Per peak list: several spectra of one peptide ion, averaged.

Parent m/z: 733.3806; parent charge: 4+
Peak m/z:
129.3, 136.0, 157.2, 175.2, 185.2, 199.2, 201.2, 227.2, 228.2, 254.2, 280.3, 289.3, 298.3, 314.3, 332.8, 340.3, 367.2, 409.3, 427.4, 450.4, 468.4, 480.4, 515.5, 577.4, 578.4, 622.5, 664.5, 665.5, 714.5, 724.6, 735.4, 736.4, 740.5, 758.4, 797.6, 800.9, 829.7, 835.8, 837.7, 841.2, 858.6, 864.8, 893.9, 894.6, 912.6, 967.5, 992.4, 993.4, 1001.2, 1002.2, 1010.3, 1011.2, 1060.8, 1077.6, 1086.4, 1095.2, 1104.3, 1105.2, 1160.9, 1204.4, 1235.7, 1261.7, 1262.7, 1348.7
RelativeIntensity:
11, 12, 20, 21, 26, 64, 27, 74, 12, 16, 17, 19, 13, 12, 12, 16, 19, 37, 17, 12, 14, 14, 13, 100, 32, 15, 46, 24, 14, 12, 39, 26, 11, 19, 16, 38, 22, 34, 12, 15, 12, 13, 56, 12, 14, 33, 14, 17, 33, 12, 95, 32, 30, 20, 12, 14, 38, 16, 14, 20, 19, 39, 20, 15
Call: LLISPSLSTPTFSTHSPSPSSAASPAPHR
How sure: very strong, 99%
Also possible: nothing close
PTMs: none
Elemental formula: C129H204N36O42
Intensity explained: 62%
Fragment assignments:
| m/z | ion |
|---|---|
| 175.2 | y(1) +R |
| 409.3 | y(3) +PH |
| 480.4 | y(4) +A |
| 577.4 | y(5) +P |
| 289.3 | y(5)^2 |
| 664.5 | y(6) +S |
| 332.8 | y(6)^2 |
| 735.4 | y(7) +A |
| 1077.6 | y(11) |
| 1261.7 | y(13) +PS |
| 1348.7 | y(14) +S |
| 450.4 | y(14)^3 |
| 837.7 | y(17)^2 +STH |
| 1010.3 | y(20)^2 +PTF |
| 1060.8 | y(21)^2 +T |
| 1104.3 | y(22)^2 +S |
| 1160.9 | y(23)^2 +L |
| 1204.4 | y(24)^2 +S |
| 864.8 | y(26)^3 +SP |
| 227.2 | b(2) +LL |
| 340.3 | b(3) +I |
| 427.4 | b(4) +S |
| 724.6 | b(7) +PSL |
| 912.6 | b(9) +ST |
| 1001.2 | y(20)-18^2 |
| 1095.2 | y(22)-18^2 |
| 894.6 | b(9)-18 |
| 714.5 | b(14)-18^2 |
| 199.2 | a(2) |
| 835.8 | b(16)^2 or y(25)^3 |
| 578.4 | y(5) 13C |
| 665.5 | y(6) 13C |
| 1262.7 | y(13) 13C |

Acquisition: In terms of species, the sample is from Zea mays. MS2 fragmentation method: HCD. Expect fragment mass errors of up to 0.5 m/z.